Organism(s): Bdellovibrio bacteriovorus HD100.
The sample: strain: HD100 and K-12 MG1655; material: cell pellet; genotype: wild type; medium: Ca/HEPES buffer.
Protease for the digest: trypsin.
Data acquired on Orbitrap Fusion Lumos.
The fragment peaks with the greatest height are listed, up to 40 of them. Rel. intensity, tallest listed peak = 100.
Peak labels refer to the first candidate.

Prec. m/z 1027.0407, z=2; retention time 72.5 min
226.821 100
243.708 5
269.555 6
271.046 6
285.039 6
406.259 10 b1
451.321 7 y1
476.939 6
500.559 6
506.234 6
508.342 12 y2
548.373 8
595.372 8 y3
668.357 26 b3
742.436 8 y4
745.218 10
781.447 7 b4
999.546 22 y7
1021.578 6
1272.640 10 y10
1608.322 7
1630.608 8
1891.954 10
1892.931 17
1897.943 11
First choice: [TMTpro]-TFDISADGAEFSGK[TMTpro], 99%
Error: +0.4 ppm | Intensity explained: 33% | Bond coverage: 8 of 13 | Protein match: Organic solvent tolerance-like N-terminal domain-containing protein (Bd0840, Q6MPL1) | Observed mass: 2052.067 Da